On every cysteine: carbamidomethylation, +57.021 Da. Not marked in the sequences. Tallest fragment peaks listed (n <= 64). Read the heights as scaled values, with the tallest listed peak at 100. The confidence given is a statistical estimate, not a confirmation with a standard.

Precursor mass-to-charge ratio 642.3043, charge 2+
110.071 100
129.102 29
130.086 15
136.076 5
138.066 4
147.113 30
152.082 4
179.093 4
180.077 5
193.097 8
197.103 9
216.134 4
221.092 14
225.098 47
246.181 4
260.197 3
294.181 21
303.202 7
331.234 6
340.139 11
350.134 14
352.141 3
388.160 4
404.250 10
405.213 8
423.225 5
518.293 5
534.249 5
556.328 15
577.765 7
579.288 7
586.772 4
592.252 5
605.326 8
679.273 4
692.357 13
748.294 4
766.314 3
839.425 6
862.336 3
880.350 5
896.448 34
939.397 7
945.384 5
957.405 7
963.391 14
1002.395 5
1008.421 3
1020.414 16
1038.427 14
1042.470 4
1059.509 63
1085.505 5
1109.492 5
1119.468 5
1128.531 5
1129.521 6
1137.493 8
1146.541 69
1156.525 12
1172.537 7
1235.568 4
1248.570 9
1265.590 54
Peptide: HSYGFSSNTGVK (99%)
PTMs: none
Calculated mass: 1282.5942 Da
Backbone bonds with an ion: 11 of 11
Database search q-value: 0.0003
Neutral mass: 1282.594 Da
Residues whose order the peaks leave open: none
Assignments:
110.071 100 H immonium
129.102 29 y1-H2O
130.086 15 y1-NH3
136.076 5 Y immonium
138.066 4 n/a
147.113 30 y1
152.082 4 n/a
179.093 4 n/a
180.077 5 n/a
193.097 8 int YG-CO
197.103 9 a2
216.134 4 n/a
221.092 14 int YG
225.098 47 b2
246.181 4 y2
260.197 3 n/a
294.181 21 n/a
303.202 7 y3
331.234 6 n/a
340.139 11 n/a
350.134 14 n/a
352.141 3 n/a
388.160 4 b3
404.250 10 y4
405.213 8 n/a
423.225 5 n/a
518.293 5 y5
534.249 5 n/a
556.328 15 n/a
577.765 7 n/a
579.288 7 n/a
586.772 4 n/a
592.252 5 b5
605.326 8 y6
679.273 4 n/a
692.357 13 y7
748.294 4 n/a
766.314 3 b7
839.425 6 y8
862.336 3 n/a
880.350 5 b8
896.448 34 y9
939.397 7 n/a
945.384 5 n/a
957.405 7 n/a
963.391 14 b9-H2O
1002.395 5 n/a
1008.421 3 n/a
1020.414 16 b10-H2O
1038.427 14 b10
1042.470 4 n/a
1059.509 63 y10
1085.505 5 n/a
1109.492 5 n/a
1119.468 5 n/a
1128.531 5 y11-H2O
1129.521 6 y11-NH3
1137.493 8 b11
1146.541 69 y11
1156.525 12 n/a
1172.537 7 n/a
1235.568 4 n/a
1248.570 9 n/a
1265.590 54 n/a

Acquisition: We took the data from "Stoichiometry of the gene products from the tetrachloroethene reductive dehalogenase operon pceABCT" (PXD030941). Enzyme used for proteolysis: trypsin. Analysis was carried out on Orbitrap Exploris 480.